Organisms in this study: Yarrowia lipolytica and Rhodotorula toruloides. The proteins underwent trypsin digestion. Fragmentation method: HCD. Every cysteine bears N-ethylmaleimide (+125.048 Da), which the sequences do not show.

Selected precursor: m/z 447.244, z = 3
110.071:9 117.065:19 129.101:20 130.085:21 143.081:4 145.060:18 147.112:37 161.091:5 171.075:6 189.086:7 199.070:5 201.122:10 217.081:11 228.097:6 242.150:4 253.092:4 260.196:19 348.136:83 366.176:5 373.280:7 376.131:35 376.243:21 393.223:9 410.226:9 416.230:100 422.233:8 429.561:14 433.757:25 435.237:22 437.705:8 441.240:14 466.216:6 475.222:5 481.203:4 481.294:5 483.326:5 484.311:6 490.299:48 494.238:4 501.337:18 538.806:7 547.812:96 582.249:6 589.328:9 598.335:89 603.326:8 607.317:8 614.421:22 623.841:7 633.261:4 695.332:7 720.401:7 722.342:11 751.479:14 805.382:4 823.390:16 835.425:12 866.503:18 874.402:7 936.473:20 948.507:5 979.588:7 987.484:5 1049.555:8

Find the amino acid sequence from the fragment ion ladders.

A neutral mass of 1338.710 Da follows from the precursor at m/z 447.244 with charge 3+.

y ions in order from the C-terminus, measured from water plus a proton (19.018):
y1 147.112: +128.094 = K
y2 260.196: +113.084 = L/I
y3 373.280: +113.084 = L/I
y4 501.337: +128.057 = Q
y5 614.421: +113.084 = L/I
y6 751.479: +137.058 = H
y7 866.503: +115.024 = D
y8 979.588: +113.085 = L/I
The whole peptide (MH+) lies 360.13 above the last y ion, matching a gap, left open

Together the steps give [gap 360.13]LDHLQLLK, with each open stretch written as its mass. Read L as L or I.

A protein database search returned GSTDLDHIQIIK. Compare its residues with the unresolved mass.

The gap of 360.13 is GSTD, calculated 360.128.
Calculated mass 1338.714 Da; observed 1338.710 Da.

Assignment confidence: 99%
Identified fragments: [(147.112, "y1"), (260.196, "y2"), (373.280, "y3"), (501.337, "y4"), (614.421, "y5"), (751.479, "y6"), (376.243, "y6²⁺"), (866.503, "y7"), (433.757, "y7²⁺"), (979.588, "y8"), (490.299, "y8²⁺"), (547.812, "y9²⁺"), (598.335, "y10²⁺"), (145.060, "b2"), (129.101, "y1-H2O"), (130.085, "y1-NH3"), (483.326, "y4-H2O"), (484.311, "y4-NH3"), (481.294, "y8-H2O²⁺"), (538.806, "y9-H2O²⁺"), (589.328, "y10-H2O²⁺"), (228.097, "b3-H2O"), (475.222, "b9-H2O²⁺"), (117.065, "a2"), (441.240, "prec-H2O³⁺"), (161.091, "ST-CO internal"), (171.075, "ST-H2O internal"), (189.086, "ST internal"), (199.070, "TD-H2O internal"), (217.081, "TD internal"), (242.150, "IQ internal"), (253.092, "DH internal"), (366.176, "LDH internal"), (481.203, "DLDH internal"), (110.071, "imm(H)")]